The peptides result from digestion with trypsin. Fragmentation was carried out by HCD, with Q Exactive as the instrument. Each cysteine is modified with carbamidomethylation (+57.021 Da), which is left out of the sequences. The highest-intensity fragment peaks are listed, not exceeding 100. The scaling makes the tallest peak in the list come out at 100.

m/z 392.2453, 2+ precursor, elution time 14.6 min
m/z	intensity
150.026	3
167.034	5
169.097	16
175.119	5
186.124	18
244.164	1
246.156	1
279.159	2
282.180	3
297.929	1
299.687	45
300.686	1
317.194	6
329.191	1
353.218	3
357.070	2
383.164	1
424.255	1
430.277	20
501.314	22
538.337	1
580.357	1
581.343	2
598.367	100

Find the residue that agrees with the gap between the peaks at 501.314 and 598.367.
Gap: 97.053 | Match: proline (P) | Residue mass: 97.053

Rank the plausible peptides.
  GKPALAAR - very high

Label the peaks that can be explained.
598.367 y6, 299.687 y6++, 501.314 y5, 430.277 y4, 186.124 b2, 169.097 b2-NH3, 317.194 y3, 175.119 y1, 282.180 internal PAL, 353.218 internal PALA, 581.343 y6-NH3, 424.255 internal PALAA, 246.156 y2, 538.337 b6

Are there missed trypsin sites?
No missed cleavages.

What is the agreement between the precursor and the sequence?
The mass error is -0.3 ppm, as the calculated m/z is 392.2454.

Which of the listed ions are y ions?
y1, y2, y3, y4, y5 and y6.